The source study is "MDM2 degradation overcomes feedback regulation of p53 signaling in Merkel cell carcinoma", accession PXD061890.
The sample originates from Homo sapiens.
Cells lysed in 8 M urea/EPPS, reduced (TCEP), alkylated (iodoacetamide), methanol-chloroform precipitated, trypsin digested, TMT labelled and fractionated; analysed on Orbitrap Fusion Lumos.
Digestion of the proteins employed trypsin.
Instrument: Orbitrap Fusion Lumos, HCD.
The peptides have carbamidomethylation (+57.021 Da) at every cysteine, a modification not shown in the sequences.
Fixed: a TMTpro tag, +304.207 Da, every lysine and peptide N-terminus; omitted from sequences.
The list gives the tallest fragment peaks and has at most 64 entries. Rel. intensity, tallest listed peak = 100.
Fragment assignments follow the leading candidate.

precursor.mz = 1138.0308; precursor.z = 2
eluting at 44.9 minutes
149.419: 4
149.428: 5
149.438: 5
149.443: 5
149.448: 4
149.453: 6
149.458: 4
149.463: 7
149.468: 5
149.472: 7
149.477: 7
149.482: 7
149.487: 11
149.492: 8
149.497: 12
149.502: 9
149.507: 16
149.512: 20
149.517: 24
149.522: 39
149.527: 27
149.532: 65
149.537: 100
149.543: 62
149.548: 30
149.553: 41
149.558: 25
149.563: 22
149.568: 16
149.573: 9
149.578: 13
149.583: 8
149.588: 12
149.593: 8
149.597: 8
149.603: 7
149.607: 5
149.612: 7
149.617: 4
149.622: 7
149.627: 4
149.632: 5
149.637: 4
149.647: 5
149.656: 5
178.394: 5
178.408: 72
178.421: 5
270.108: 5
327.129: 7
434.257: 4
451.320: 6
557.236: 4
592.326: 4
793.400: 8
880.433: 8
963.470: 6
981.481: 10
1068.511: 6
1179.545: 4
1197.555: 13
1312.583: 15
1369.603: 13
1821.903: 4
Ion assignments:
m/z 963.470: y(10)
m/z 434.257: b(1) +E
m/z 592.326: b(3) +GT
m/z 793.400: b(5) +SN
m/z 880.433: b(6) +S
m/z 981.481: b(7) +T
m/z 1068.511: b(8) +S
m/z 1197.555: b(9) +E
m/z 1312.583: b(10) +D
m/z 1369.603: b(11) +G
m/z 1179.545: b(9)-H2O
Potential peptides:
  EGTSNSTSEDGPGDGFTILS | 90%
Elemental formula: C88[13C]7H148N22[15N]2O40; Calculated mass: 2274.0460 Da; Error: +0.5 ppm; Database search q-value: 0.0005; From protein: Core histone macro-H2A.2 (MACROH2A2, Q9P0M6); Protein positions: 168-187